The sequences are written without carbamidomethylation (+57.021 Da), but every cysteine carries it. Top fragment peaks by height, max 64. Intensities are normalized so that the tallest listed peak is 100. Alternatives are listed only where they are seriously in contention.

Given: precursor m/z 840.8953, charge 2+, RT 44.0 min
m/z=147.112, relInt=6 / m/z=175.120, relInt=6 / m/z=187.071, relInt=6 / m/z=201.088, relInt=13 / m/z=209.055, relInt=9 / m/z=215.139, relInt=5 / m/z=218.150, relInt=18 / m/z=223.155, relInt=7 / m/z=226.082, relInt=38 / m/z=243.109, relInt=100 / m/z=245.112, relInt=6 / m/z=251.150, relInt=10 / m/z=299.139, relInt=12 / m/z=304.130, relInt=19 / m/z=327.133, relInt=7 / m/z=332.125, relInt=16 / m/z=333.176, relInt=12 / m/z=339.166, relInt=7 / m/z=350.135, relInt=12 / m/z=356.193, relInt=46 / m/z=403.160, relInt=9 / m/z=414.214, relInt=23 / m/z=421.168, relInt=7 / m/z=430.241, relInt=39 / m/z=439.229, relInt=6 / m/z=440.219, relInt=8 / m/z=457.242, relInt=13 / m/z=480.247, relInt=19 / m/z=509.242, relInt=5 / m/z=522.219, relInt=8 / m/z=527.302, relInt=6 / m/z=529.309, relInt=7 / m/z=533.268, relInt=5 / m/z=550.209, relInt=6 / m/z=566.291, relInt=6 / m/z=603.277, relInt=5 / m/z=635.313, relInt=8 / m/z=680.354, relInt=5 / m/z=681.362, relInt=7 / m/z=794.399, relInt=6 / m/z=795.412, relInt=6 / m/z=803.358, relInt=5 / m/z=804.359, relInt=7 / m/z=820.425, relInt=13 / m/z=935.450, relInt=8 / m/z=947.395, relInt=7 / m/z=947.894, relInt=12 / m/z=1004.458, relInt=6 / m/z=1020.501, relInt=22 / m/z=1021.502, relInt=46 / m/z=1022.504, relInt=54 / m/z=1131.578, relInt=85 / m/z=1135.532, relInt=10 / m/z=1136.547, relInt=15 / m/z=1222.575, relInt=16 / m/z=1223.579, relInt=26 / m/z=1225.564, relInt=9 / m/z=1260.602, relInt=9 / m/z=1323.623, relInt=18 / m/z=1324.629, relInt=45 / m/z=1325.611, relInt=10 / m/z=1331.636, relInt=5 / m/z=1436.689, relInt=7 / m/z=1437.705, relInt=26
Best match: EGYAEPVDYQVPTGR (confidence 99%)
Modifications: none
Formula: C74H109N19O26
Calculated monoisotopic mass: 1679.7791 Da
Precursor error: -1.8 ppm
Matched intensity: 24%
Protein: Immunoglobulin superfamily member 1 (IGSF1, A0AAA9SNC4)
Location: 208-222
Order not fixed by the main ion series: E1-G2, P6-V7, Y9-Q10, P12-G14
Assigned peaks: y1+ at 175.12; y4+ at 430.24; y5+ at 529.31; y7+ at 820.43; y8+ at 935.45; y10+ at 1131.58; y10++ at 566.29; y11+ at 1260.60; y12+ at 1331.64; b2+ at 187.07; b3+ at 350.14; b4+ at 421.17; b5+ at 550.21; b3-H2O+ at 332.13; b4-H2O+ at 403.16; a5+ at 522.22; PVDYQ internal at 603.28

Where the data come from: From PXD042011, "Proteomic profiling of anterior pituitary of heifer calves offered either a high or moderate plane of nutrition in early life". The sample analysed here came from Bos taurus. Conditions of this sample: material: anterior pituitary; treatment: high plane of nutrition; time: 21 weeks of age. Proteins were cut into peptides with trypsin. Instrument: Q Exactive HF; fragmentation: HCD.